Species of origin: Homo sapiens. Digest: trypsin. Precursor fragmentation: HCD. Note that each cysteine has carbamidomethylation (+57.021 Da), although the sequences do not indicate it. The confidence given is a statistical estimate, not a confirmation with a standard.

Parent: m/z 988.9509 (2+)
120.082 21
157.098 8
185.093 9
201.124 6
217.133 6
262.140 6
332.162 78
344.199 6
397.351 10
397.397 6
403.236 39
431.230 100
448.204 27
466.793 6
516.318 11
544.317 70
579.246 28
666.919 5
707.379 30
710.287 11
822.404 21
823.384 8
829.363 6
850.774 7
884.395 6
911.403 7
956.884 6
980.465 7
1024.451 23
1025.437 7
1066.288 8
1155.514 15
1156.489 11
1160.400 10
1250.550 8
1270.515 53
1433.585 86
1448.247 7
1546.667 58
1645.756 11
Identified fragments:
y2 +DK: 262.14
y4 +GE: 448.20
y5 +M: 579.25
y6 +M: 710.29
y7 +L: 823.38
y9 +NS: 1024.45
y11 +DM: 1270.52
y12 +Y: 1433.59
y13 +I: 1546.67
y14 +V: 1645.76
b2 +SP: 185.09
b3 +F: 332.16
b4 +V: 431.23
b5 +I: 544.32
b6 +Y: 707.38
b7 +D: 822.40
a2: 157.10
a4: 403.24
a5: 516.32
int(SL): 201.12
int(PFV): 344.20
imm F: 120.08
Best match: SPFVIYDMNSLMMGEDK
Assignment confidence: 99%
Not ruled out: -
Formula: C86H133N19O28S3 | Explained intensity: 84% | Bond coverage: 12 of 16 | Protein: Peroxisome proliferator-activated receptor gamma (PPARG, P37231) | Residues: 273-289 | Species: Homo sapiens | Measured neutral mass: 1975.887 Da